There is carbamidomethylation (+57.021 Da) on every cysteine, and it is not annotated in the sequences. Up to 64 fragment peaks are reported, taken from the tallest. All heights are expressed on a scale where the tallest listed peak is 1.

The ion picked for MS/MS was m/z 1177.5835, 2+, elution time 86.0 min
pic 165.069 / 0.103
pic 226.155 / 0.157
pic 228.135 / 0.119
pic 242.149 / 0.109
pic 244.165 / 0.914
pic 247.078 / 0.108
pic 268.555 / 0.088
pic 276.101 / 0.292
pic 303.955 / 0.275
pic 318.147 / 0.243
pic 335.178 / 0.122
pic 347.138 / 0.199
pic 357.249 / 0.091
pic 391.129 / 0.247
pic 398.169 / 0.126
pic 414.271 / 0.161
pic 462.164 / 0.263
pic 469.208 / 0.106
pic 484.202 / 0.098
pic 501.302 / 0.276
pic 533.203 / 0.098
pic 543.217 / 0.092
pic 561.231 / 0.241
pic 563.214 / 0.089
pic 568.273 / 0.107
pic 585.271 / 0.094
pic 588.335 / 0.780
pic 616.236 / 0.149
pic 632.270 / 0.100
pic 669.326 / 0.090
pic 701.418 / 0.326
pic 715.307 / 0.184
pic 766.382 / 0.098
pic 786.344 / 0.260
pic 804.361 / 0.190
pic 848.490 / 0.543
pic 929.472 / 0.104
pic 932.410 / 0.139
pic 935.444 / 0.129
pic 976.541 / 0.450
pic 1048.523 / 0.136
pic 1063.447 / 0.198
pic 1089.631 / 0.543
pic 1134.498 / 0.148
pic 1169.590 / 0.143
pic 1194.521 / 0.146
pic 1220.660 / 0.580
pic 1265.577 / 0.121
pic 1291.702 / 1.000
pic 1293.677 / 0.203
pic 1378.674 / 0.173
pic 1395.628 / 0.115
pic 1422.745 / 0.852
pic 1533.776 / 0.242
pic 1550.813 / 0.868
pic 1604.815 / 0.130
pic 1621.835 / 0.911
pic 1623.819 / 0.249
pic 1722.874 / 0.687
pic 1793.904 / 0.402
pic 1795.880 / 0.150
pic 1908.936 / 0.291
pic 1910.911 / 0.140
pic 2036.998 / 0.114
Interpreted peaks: {"244.17": "y2+ +PK", "357.25": "y3+ +L", "414.27": "y4+ +G", "501.30": "y5+ +S", "588.34": "y6+ +S", "701.42": "y7+ +I", "848.49": "y8+ +F", "976.54": "y9+ +Q", "1089.63": "y10+ +L", "1220.66": "y11+ +M", "1291.70": "y12+ +A", "1422.75": "y13+ +M", "1550.81": "y14+ +Q", "1621.84": "y15+ +A", "1722.87": "y16+ +T", "1793.90": "y17+ +A", "1908.94": "y18+ +D", "2037.00": "y19+ +Q", "318.15": "b3+ +VAM[Oxidation]", "561.23": "b5+ +QD", "632.27": "b6+ +A", "804.36": "b8+ +TA", "932.41": "b9+ +Q", "1063.45": "b10+ +M", "1134.50": "b11+ +A", "226.16": "y2-H2O+", "1533.78": "y14-NH3+", "1604.82": "y15-NH3+", "543.22": "b5-H2O+", "568.27": "b6-CH4SO+", "715.31": "b7-H2O+", "786.34": "b8-H2O+", "242.15": "internal-LQ", "276.10": "internal-M[Oxidation]Q", "347.14": "internal-AM[Oxidation]Q", "391.13": "internal-M[Oxidation]QD", "462.16": "internal-AM[Oxidation]QD"}
Candidate: VAM[Oxidation]QDATAQMAMLQFISSGLPK
Chance of being right: 0.99
Modified residues: oxidation on M3
Molecular formula: C101H168N26O32S3
Error: +1.9 ppm
Intensity explained: 79%
Bond coverage: 18 of 21
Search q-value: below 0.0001
Protein match: Aconitate hydratase, mitochondrial (Aco2, Q99KI0)
Residues: 96-117
Observed mass: 2353.152 Da

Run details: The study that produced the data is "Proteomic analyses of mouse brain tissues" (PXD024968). The biological source of the sample is Mus musculus. The study examines brain proteome changes in a creatine transporter (Slc6a8) knockout mouse model of creatine transporter deficiency and the effect of intranasal dodecyl creatine ester treatment. Label-free proteomics was done on cortex, hippocampus, cerebellum, brain stem and muscle from wild-type, vehicle-treated knockout and treated knockout mice (8 per group). This run set holds vehicle-treated knockout and wild-type mice. Digestion protease: trypsin. The instrument was Q Exactive HF, and the fragmentation method was HCD.